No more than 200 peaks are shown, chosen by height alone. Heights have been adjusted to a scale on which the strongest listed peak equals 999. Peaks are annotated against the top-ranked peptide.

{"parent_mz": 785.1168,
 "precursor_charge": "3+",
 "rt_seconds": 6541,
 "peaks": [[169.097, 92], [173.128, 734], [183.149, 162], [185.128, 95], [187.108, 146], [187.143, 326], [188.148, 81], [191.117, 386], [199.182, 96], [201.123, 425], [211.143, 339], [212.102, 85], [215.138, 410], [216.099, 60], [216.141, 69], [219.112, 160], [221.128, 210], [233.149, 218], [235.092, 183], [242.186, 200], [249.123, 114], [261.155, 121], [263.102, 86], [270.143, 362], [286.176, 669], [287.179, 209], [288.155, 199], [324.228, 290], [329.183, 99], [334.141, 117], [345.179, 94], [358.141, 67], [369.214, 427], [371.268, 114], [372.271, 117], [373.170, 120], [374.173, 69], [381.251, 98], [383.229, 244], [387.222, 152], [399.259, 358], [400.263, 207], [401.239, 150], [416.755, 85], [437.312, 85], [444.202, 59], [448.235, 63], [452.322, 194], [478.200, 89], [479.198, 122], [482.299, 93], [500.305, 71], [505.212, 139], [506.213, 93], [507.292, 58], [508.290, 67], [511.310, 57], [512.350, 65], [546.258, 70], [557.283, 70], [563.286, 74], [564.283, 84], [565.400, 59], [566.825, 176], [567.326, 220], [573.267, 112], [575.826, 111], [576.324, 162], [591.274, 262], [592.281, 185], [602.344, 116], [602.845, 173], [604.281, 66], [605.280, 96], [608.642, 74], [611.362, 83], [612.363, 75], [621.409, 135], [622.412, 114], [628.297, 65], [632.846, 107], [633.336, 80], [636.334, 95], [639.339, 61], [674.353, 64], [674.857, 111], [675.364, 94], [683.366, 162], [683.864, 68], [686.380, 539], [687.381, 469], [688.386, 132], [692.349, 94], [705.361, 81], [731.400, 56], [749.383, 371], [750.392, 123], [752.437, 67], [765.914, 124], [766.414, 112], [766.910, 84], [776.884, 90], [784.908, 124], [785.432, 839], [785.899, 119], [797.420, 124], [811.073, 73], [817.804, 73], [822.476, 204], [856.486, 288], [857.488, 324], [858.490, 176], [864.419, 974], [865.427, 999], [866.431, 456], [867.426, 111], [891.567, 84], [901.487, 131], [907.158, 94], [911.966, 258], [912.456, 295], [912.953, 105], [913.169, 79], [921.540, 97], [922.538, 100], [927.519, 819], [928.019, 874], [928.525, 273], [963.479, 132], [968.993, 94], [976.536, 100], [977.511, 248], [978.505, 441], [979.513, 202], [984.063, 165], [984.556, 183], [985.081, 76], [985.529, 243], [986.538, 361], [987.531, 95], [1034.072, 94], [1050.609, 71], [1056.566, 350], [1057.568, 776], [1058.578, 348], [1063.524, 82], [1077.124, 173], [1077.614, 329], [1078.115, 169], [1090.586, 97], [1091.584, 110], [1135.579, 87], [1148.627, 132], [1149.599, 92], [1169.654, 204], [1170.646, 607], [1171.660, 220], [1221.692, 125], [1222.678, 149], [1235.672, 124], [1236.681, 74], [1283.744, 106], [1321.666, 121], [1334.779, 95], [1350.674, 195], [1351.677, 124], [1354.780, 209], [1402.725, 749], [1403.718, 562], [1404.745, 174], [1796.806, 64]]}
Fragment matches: y(4) = 448.235, y(6) = 692.349, y(7) = 749.383, y(8) = 864.419, y(9) = 963.479, y(14) = 1402.725, y(15)^2 = 765.914, y(18)^2 = 927.519, y(19)^2 = 984.063, y(21)^2 = 1077.124, b(2) = 201.123, b(3) = 288.155, b(4) = 387.222, b(5) = 500.305, y(6)-H2O = 674.353, b(3)-H2O = 270.143, b(4)-H2O = 369.214, b(5)-H2O = 482.299, b(17)-H2O^2 = 822.476, a(2) = 173.128, internal-LPI = 324.228, internal-LPIL = 437.312, internal-PILK = 452.322, internal-PFATE = 546.258, y(7) isotope = 750.392, y(15)^2 isotope = 766.414, y(15)^2 2nd isotope = 766.910, y(8) isotope = 865.427, y(8) 2nd isotope = 866.431, y(18)^2 isotope = 928.019, y(18)^2 2nd isotope = 928.525, y(19)^2 isotope = 984.556, y(14) isotope = 1403.718
Peptide matches: {"TVSVLPILKPGSVVVDGPFATEK": "90%"}
Matched intensity: 32% | Bond coverage: 11 of 22 | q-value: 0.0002 | Order not shown by the fragments: T1-V2, P6-L8, P10-V14, P18-F19, A20-K23
Probable co-eluting peptide: TIAIIAEGIPEALTR, 2+, precursor 784.45. Ions: b(2) = 215.138, b(3) = 286.176, b(4) = 399.259, y(6) = 686.380, y(8) = 856.486, y(9) = 985.529, y(10) = 1056.566, y(11) = 1169.654

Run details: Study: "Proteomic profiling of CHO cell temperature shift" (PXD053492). Organism of origin: Cricetulus griseus. The sample: strain: CHO-K1 (monoclonal antibody producing); material: cells; medium: SFM-II; treatment: 37 °C (no shift). Digest: trypsin. Tandem mass spectra were obtained on Orbitrap Eclipse by means of HCD fragmentation.